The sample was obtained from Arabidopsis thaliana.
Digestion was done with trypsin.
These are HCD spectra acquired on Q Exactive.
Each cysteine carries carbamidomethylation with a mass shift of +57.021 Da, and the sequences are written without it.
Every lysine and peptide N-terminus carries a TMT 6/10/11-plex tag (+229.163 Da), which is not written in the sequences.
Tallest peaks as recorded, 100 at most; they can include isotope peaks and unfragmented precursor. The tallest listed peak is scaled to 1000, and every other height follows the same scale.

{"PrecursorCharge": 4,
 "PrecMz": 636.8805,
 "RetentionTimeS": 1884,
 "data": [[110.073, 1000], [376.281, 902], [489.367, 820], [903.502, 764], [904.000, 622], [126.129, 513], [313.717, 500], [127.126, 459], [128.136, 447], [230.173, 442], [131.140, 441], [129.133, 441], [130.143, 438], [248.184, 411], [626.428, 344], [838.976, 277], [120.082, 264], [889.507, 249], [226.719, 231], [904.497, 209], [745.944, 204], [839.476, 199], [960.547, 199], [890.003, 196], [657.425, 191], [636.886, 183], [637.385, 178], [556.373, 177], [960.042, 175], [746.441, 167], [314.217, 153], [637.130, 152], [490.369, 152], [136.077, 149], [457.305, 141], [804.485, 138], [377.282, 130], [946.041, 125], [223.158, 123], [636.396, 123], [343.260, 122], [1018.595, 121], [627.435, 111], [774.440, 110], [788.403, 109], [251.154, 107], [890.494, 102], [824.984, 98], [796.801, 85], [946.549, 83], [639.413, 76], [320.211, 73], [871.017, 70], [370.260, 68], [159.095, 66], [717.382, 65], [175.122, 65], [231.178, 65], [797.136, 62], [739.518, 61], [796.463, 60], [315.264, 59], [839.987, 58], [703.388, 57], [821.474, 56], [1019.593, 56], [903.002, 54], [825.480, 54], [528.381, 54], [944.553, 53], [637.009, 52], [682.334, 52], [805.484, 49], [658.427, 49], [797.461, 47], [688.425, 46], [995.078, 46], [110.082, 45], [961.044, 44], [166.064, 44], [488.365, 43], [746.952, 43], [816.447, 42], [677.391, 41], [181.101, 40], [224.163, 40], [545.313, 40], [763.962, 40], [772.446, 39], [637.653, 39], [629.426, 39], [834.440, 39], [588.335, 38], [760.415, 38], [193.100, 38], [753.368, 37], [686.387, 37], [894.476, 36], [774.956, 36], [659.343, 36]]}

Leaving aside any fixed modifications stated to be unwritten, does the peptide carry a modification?
No, nothing to report.

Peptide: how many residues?
The peptide has 16 residues.

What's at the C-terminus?
Lysine, i.e. K.

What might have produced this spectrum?
- INVTFVDKDGEEIHIK (99%)

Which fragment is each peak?
376.28 -> y1, 489.37 -> y2, 626.43 -> y3, 313.72 -> y3^2, 739.52 -> y4, 370.26 -> y4^2, 763.96 -> y9^2, 821.47 -> y10^2, 871.02 -> y11^2, 944.55 -> y12^2, 995.08 -> y13^2, 343.26 -> b1, 457.31 -> b2, 556.37 -> b3, 657.43 -> b4, 804.49 -> b5, 1018.60 -> b7, 688.43 -> b8^2, 745.94 -> b9^2, 838.98 -> b11^2, 903.50 -> b12^2, 960.04 -> b13^2, 639.41 -> b4-18, 315.26 -> a1, 528.38 -> a3, 629.43 -> a4, 636.89 -> p^4, 223.16 -> int(IH-28), 251.15 -> int(IH), 588.34 -> int(DKD), 110.07 -> immonium H, 120.08 -> immonium F, 230.17 -> cleaved tag, 126.13 -> reporter, 127.13 -> reporter, 128.14 -> reporter, 129.13 -> reporter, 130.14 -> reporter, 131.14 -> reporter, 224.16 -> int(IH-28) 13C, 231.18 -> cleaved tag 13C, 314.22 -> y3^2 13C, 377.28 -> y1 13C, 490.37 -> y2 13C, 627.44 -> y3 13C, 637.13 -> p^4 13C, 637.39 -> p^4 13C2, 658.43 -> b4 13C, 746.44 -> b9^2 13C, 746.95 -> b9^2 13C2, 805.48 -> b5 13C, 839.48 -> b11^2 13C, 839.99 -> b11^2 13C2, 904.00 -> b12^2 13C, 904.50 -> b12^2 13C2, 960.55 -> b13^2 13C, 961.04 -> b13^2 13C2, 1019.59 -> b7 13C

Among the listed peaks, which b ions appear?
b1, b2, b3, b4, b5, b7, b8, b9, b11, b12 and b13.